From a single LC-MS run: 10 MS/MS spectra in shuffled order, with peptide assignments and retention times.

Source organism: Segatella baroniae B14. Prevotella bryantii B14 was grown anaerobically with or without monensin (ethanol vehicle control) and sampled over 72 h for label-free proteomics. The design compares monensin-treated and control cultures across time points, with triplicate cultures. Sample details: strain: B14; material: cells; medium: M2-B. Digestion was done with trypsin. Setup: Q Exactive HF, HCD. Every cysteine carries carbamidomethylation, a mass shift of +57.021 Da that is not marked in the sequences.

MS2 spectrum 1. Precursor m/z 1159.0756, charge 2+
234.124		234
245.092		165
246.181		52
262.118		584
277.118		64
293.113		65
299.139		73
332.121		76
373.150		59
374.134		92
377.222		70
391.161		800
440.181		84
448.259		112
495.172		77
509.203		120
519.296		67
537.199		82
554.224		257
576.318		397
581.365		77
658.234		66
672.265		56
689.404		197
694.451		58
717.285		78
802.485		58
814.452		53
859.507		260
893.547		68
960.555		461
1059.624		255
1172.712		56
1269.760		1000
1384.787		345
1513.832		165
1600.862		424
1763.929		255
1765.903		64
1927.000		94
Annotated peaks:
mz,ion
234.124,a(2)
245.092,b(2)-NH3
246.181,y(2)
262.118,b(2)
277.118,int. FE
293.113,int. EY
373.150,b(3)-H2O
374.134,b(3)-NH3
377.222,y(3)
391.161,b(3)
440.181,int. FEY
448.259,y(4)
495.172,int. YSED
519.296,y(5)
537.199,b(4)-NH3
554.224,b(4)
576.318,y(6)
581.365,int. PIVTGL
689.404,y(7)
717.285,b(5)
802.485,y(8)
859.507,y(9)
960.555,y(10)
1059.624,y(11)
1172.712,y(12)
1269.760,y(13)
1384.787,y(14)
1513.832,y(15)
1600.862,y(16)
1763.929,y(17)
1927.000,y(18)
Suggested sequence: NFEYYSEDPIVTGLIGAAMVK (prob. 99%)
Retention time: 87.7 min

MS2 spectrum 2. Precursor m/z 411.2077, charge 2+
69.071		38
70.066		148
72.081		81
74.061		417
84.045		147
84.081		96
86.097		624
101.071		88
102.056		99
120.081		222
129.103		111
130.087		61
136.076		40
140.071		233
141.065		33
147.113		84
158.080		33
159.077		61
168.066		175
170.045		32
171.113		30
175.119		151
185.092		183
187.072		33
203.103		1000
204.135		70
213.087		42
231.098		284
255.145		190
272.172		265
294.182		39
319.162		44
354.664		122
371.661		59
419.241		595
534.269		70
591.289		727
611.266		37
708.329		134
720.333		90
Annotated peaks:
mz,ion
84.045,immonium E-H2O
84.081,immonium K-NH3
86.097,immonium L/I
102.056,immonium E
120.081,immonium F
129.103,y(1)-H2O
130.087,y(1)-NH3
147.113,y(1)
171.113,b(2)
294.182,y(2)
354.664,y(6) 2+
708.329,y(6)
Suggested sequence: IGENNFK (prob. 90%)
Further peaks fit a co-eluting peptide: TEGDFPR, charge 2, m/z 411.19; its peaks: y(1) 175.119, b(2) 231.098, y(2) 272.172, y(3) 419.241, y(4) 534.269, y(5) 591.289, y(6) 720.333
Retention time: 33.3 min

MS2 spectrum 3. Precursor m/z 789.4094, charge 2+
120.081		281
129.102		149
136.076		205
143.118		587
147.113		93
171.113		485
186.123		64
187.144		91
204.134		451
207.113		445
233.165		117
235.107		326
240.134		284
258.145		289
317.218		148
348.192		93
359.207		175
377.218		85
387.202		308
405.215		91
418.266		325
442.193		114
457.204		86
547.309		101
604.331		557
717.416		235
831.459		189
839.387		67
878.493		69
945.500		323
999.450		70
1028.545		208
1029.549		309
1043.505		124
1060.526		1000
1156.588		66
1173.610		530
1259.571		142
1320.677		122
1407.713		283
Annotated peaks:
mz,ion
120.081,immonium F
129.102,y(1)-H2O
143.118,a(2)
147.113,y(1)
171.113,b(2)
186.123,y(2)-H2O
204.134,y(2)
207.113,int. SF-CO
235.107,int. SF
240.134,b(3)-H2O
258.145,b(3)
317.218,y(3)
348.192,int. SFI
359.207,y(7) 2+
377.218,a(4)
387.202,b(4)-H2O
405.215,b(4)
418.266,y(4)
457.204,int. IDNN
547.309,y(5)
604.331,y(6)
717.416,y(7)
831.459,y(8)
945.500,y(9)
1043.505,y(10)-NH3
1060.526,y(10)
1156.588,y(11)-NH3
1173.610,y(11)
1320.677,y(12)
1407.713,y(13)
Suggested sequence: AVSFIDNNLGETIGK (prob. 99%)
Retention time: 66.0 min

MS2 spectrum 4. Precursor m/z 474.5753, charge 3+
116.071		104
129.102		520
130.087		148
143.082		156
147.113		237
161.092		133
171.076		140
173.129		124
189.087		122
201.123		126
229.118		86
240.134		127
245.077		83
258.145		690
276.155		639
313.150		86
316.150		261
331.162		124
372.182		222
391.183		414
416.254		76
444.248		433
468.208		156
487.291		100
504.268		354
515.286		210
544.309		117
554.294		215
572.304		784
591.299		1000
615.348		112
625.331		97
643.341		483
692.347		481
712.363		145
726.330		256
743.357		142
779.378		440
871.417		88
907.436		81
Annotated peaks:
mz,ion
129.102,y(1)-H2O
130.087,y(1)-NH3
147.113,y(1)
161.092,int. ST-CO
171.076,int. ST-H2O
173.129,int. SL-CO
189.087,int. ST
201.123,int. SL
229.118,int. DL
245.077,int. DE
258.145,b(5) 2+
276.155,y(2)
313.150,b(3)-H2O
316.150,int. SDL
331.162,b(3)
391.183,y(3)
416.254,a(4)
444.248,b(4)
487.291,a(5)
504.268,y(4)
515.286,b(5)
544.309,a(6)
554.294,b(6)-H2O
572.304,b(6)
591.299,y(5)
615.348,a(7)
625.331,b(7)-H2O
643.341,b(7)
692.347,y(6)
712.363,b(8)-H2O
779.378,y(7)
907.436,y(9)
Suggested sequence: KSDLAGASTSLDEK (prob. 99%)
Retention time: 36.4 min

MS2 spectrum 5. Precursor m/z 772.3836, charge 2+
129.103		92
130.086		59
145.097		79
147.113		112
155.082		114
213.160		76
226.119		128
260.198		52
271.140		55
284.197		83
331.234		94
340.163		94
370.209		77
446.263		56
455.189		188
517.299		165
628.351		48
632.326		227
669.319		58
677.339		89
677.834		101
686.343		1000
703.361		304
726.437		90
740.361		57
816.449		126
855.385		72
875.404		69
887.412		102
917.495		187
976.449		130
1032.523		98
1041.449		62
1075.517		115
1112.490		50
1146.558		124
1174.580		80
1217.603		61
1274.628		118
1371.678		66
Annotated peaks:
mz,ion
129.103,y(1)-H2O
130.086,y(1)-NH3
145.097,a(2)
147.113,y(1)
155.082,b(2)-H2O
226.119,int. APG
260.198,y(2)
331.234,y(3)
340.163,int. PGAN
446.263,y(4)
455.189,int. PGAND
517.299,y(5)
632.326,y(6)
677.339,y(14)-H2O 2+
677.834,y(14)-NH3 2+
686.343,y(14) 2+
703.361,y(7)
816.449,y(8)
917.495,y(9)
1032.523,y(10)
1146.558,y(11)
1217.603,y(12)
1274.628,y(13)
1371.678,y(14)
Suggested sequence: TAPGANDTLADADALK (prob. 99%)
Retention time: 49.5 min

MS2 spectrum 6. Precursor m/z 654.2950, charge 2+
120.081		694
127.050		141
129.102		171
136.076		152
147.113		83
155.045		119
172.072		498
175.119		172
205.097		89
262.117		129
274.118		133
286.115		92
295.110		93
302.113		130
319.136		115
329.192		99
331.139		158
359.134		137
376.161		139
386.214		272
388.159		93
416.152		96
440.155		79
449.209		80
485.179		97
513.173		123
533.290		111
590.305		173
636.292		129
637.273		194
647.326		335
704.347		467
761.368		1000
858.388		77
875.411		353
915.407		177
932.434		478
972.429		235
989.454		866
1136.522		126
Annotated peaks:
mz,ion
120.081,immonium F
155.045,b(2)-NH3
172.072,b(2)
175.119,y(1)
205.097,int. FG
262.117,int. NF
286.115,int. GGNG
302.113,b(3)-NH3
319.136,b(3)
329.192,y(3)
359.134,b(4)-NH3
376.161,b(4)
386.214,y(4)
416.152,b(5)-NH3
590.305,y(6)
647.326,y(7)
704.347,y(8)
761.368,y(9)
858.388,y(10)-NH3
875.411,y(10)
915.407,y(11)-NH3
932.434,y(11)
972.429,y(12)-NH3
989.454,y(12)
1136.522,y(13)
Suggested sequence: GNFGGNGGGGFGGPR (prob. 99%)
Retention time: 42.9 min

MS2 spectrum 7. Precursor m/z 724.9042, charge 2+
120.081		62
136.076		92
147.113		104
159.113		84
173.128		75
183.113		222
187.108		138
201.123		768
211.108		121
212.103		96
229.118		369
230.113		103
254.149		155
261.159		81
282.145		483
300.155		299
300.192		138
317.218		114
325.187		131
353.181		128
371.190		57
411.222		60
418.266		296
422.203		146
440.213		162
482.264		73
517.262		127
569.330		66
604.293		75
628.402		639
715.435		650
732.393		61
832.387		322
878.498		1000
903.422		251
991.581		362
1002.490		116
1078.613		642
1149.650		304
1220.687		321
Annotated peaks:
mz,ion
136.076,immonium Y
147.113,y(1)
201.123,a(2)
211.108,b(2)-H2O
212.103,int. AAS-H2O
229.118,b(2)
230.113,int. AAS
282.145,b(3)-H2O
300.155,b(3)
300.192,y(3)-NH3
317.218,y(3)
353.181,b(4)-H2O
371.190,b(4)
418.266,y(4)
440.213,b(5)-H2O
628.402,y(6)
715.435,y(7)
878.498,y(8)
991.581,y(9)
1078.613,y(10)
1149.650,y(11)
1220.687,y(12)
Suggested sequence: EVAASLYSPITGIK (prob. 99%)
Further peaks fit a co-eluting peptide: SVLFVAPMSPDGTK, charge 2, m/z 724.87; its peaks: b(2) 187.108, y(5) 517.262, y(6) 604.293, y(8) 832.387, y(9) 903.422, y(10) 1002.490
Retention time: 65.5 min

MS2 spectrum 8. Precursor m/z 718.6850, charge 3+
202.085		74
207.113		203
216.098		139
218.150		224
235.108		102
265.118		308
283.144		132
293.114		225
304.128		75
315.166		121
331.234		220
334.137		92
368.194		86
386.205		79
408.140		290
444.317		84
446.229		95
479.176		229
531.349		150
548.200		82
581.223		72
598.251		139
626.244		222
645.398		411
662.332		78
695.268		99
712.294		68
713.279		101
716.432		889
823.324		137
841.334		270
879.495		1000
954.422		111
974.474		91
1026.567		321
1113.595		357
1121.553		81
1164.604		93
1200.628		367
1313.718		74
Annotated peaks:
mz,ion
207.113,int. FS-CO
216.098,int. SQ
218.150,y(2)
235.108,int. FS
265.118,a(2)
293.114,b(2)
315.166,int. NSL
331.234,y(3)
334.137,int. DAF
386.205,int. ANSL
408.140,b(3)
444.317,y(4)
479.176,b(4)
531.349,y(5)
598.251,a(5)
626.244,b(5)
645.398,y(6)
695.268,b(6)-H2O
713.279,b(6)
716.432,y(7)
823.324,b(7)-H2O
841.334,b(7)
879.495,y(8)
954.422,b(8)
1026.567,y(9)
1113.595,y(10)
1200.628,y(11)
1313.718,y(12)
Suggested sequence: YEDAFSQLSSFYANSLIAK (prob. 99%)
Retention time: 84.9 min

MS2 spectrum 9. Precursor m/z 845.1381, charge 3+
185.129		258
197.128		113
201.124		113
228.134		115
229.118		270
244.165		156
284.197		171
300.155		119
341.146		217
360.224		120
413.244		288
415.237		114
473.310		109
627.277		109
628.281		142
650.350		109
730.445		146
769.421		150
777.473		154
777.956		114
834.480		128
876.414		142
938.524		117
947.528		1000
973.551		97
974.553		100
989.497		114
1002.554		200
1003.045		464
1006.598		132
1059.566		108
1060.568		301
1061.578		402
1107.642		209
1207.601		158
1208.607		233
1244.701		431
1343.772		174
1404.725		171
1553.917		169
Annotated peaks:
mz,ion
185.129,b(2)
201.124,int. TV
228.134,int. VQ
229.118,int. VE
284.197,b(3)
300.155,int. AVE
341.146,int. PEN
360.224,y(3)
413.244,b(4)
473.310,y(4)
650.350,int. PENPIV
730.445,y(7)
834.480,y(15) 2+
938.524,y(17)-H2O 2+
947.528,y(17) 2+
1002.554,y(18)-H2O 2+
1003.045,y(18)-NH3 2+
1006.598,y(9)
1107.642,y(10)
1244.701,y(11)
1343.772,y(12)
1553.917,y(14)
Suggested sequence: LAVEVQPENPIVHTYLGTVLNVK (prob. 99%)
Retention time: 80.8 min

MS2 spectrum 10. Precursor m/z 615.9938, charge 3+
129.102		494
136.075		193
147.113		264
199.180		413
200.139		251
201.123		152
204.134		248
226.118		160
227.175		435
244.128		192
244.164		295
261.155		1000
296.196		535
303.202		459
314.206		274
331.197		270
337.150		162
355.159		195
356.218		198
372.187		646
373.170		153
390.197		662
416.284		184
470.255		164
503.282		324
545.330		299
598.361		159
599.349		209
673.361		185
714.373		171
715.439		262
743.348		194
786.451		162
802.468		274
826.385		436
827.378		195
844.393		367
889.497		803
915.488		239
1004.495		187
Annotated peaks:
mz,ion
129.102,y(1)-H2O
136.075,immonium Y
147.113,y(1)
200.139,a(2)
244.164,y(2)
331.197,y(3)
545.330,y(5)
715.439,y(7)
743.348,b(6)
802.468,y(8)
826.385,b(7)-H2O
844.393,b(7)
889.497,y(9)
Suggested sequence: NLSHYQTISSGITLSPK (prob. 99%)
Retention time: 56.3 min